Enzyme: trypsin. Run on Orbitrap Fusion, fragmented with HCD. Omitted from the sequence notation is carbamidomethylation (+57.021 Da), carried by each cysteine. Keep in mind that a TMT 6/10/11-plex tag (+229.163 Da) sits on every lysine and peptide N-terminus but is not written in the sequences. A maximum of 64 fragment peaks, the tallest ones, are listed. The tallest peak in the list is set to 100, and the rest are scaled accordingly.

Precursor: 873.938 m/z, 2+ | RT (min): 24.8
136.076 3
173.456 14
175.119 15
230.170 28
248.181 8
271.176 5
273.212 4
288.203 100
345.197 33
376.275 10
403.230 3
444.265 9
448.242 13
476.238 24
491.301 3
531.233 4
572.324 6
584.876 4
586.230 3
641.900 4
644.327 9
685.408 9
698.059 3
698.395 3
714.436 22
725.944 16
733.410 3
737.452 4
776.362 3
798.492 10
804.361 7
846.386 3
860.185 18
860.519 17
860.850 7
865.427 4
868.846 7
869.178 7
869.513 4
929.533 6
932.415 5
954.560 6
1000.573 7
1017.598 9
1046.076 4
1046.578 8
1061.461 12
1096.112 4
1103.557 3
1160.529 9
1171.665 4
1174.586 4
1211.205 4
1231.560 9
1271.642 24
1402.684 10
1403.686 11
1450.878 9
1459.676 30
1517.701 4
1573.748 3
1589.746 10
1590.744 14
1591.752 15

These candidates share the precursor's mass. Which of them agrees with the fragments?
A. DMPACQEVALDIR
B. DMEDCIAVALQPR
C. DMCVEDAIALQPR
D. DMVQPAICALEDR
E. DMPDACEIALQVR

Option A: DMPACQEVALDIR. Matching b and y ions: 16 for A, 5 for B, 5 for C, 5 for D and 6 for E.

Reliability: 99%
Explained peaks:
175.12 → y1
230.17 → whole tag
271.18 → y2-NH3
288.20 → y2
345.20 → b1
403.23 → y3
448.24 → a2
476.24 → b2
586.23 → internal-PACQE
644.33 → b4
776.36 → a5
804.36 → b5
865.43 → prec-NH3^2+
932.42 → b6
1061.46 → b7
1103.56 → y9
1160.53 → b8
1174.59 → y10
1231.56 → b9
1271.64 → y11
1402.68 → y12
1403.69 → y12 isotope
1459.68 → b11